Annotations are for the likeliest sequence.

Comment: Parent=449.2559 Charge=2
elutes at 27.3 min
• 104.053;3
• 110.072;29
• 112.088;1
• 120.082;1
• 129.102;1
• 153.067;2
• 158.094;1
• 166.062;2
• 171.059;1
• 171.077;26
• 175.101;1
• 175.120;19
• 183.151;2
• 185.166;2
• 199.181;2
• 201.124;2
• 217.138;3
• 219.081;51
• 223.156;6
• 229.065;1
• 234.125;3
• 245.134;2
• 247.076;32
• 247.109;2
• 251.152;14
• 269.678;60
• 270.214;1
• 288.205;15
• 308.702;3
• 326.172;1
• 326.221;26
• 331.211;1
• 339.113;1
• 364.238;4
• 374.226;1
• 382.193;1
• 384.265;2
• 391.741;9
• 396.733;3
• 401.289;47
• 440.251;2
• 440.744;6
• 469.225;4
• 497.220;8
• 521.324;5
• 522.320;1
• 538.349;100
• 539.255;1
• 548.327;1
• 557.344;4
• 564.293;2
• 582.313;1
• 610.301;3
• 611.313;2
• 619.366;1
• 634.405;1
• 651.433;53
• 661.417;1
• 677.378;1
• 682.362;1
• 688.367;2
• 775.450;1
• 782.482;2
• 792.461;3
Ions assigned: Imm-M (104.053) | Imm-H (110.072) | Imm-R-NH3 (112.088) | y1-NH3 (158.094) | y1 (175.120) | ML-CO internal (217.138) | a2 (219.081) | LH-CO internal (223.156) | b2-H2O (229.065) | ML internal (245.134) | b2 (247.076) | LH internal (251.152) | y4^2+ (269.678) | y2 (288.205) | y5^2+ (326.221) | LHL internal (364.238) | MLH internal (382.193) | y3-NH3 (384.265) | y6^2+ (391.741) | y3 (401.289) | precursor-H2O^2+ (440.251) | precursor-NH3^2+ (440.744) | a4 (469.225) | b4 (497.220) | y4-NH3 (521.324) | y4 (538.349) | a5 (582.313) | b5 (610.301) | y5-NH3 (634.405) | y5 (651.433) | y6 (782.482)
Top candidate: DMLHLLR (99%)
Mods: none
Theoretical neutral mass: 896.4902 Da
Precursor error: +7.8 ppm
Precursor neutral mass: 896.497 Da

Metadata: Sample details: material: cells; genotype: wild type; treatment: electron donor: ethanol; dose: 20 mM; medium: sulfate basal medium with cobalt and vitamin B12; time: mid-exponential phase. Protein cleavage by trypsin. The peptide ions were fragmented by HCD; the mass spectrometer was Orbitrap Exploris 480.